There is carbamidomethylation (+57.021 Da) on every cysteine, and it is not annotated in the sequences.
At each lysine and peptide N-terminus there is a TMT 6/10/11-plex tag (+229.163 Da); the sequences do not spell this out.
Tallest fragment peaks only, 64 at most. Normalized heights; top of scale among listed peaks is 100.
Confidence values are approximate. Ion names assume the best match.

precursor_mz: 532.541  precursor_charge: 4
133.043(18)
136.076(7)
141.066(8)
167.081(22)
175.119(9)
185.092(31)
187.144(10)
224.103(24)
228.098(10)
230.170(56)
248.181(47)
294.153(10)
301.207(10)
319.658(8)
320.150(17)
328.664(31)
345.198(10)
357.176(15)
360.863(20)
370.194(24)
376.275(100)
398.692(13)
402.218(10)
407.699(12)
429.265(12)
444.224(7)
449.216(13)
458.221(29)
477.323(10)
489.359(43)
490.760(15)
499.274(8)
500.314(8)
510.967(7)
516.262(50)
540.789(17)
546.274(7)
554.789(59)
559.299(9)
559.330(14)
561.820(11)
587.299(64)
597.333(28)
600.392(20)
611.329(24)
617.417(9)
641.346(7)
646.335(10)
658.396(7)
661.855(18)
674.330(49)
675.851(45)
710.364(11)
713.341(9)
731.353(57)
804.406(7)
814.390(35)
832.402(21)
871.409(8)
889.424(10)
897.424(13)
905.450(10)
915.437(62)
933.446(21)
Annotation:
m/z 376.275: y1 +K
m/z 489.359: y2 +L
m/z 617.417: y3 +Q
m/z 301.207: b1 +A
m/z 429.265: b2 +Q
m/z 490.760: b6^2
m/z 554.789: b7^2 +Q
m/z 370.194: b7^3
m/z 611.329: b8^2 +L
m/z 675.851: b9^2 +E
m/z 600.392: y3-NH3
m/z 905.450: y12-NH3^2
m/z 546.274: b7-NH3^2
m/z 133.043: immonium C(cam)
m/z 230.170: tag ion
Rank 1: AQHEREQLECQLK (99%)
Modifications: only the fixed ones | Monoisotopic mass: 2126.1308 Da | Explained intensity: 32% | From protein: Tax1-binding protein 1 (TAX1BP1, Q86VP1) | Taxon: Homo sapiens | Observed mass: 2126.135 Da | Order taken from the database: H3-E6

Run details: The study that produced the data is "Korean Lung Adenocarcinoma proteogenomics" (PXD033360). This one is from Homo sapiens. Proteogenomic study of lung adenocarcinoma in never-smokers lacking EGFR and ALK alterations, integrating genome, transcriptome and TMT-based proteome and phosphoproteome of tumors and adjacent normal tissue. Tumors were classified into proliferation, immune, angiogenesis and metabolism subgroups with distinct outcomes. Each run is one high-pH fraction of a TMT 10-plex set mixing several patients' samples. Conditions of this sample: material: lung tissue; clinical group: never-smoker lung adenocarcinoma without EGFR or ALK alteration; extract: tryptic peptides, high-pH reversed-phase fraction, global proteome; fraction: 24. Digestion protease: trypsin. The measurements used Q Exactive as the mass spectrometer and HCD for fragmentation.